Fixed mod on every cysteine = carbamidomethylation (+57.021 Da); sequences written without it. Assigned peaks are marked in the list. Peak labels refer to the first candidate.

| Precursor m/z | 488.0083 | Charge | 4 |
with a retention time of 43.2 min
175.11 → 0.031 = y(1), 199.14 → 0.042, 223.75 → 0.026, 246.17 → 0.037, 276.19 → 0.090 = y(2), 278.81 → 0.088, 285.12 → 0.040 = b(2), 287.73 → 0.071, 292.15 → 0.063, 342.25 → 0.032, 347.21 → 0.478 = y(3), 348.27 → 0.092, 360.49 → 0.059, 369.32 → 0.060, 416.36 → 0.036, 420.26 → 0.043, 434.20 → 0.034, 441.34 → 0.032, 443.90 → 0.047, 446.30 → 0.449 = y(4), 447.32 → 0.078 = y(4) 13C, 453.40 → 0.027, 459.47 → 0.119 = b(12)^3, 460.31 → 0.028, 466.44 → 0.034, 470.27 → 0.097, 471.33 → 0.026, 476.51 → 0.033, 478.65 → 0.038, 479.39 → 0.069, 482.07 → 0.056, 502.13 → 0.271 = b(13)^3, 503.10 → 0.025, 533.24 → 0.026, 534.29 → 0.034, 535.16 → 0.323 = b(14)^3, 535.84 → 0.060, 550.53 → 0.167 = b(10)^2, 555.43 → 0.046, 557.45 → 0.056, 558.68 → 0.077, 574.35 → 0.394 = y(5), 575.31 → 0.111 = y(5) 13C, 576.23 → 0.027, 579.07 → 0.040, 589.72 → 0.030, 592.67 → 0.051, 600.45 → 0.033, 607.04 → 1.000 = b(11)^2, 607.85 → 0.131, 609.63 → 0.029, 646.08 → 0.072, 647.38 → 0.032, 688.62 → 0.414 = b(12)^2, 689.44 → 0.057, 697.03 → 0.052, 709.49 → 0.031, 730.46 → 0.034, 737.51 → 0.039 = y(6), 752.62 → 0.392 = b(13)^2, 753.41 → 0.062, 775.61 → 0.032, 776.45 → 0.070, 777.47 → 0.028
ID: KRLEN(+0.98)GDLGDLYQVATR (85%)
PTMs: deamidation on N5
Molecular formula: C83H137N25O29
Matched intensity: 66%
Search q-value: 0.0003
Neutral mass: 1948.004 Da
Order taken from the database: K1-R2, L3-D10

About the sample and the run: Taxon: Cutibacterium granulosum DSM 20700. Enzyme used for proteolysis: trypsin. Recorded with CID fragmentation (instrument: Orbitrap Fusion Lumos). The fragment scans are low resolution (about ±0.5 m/z).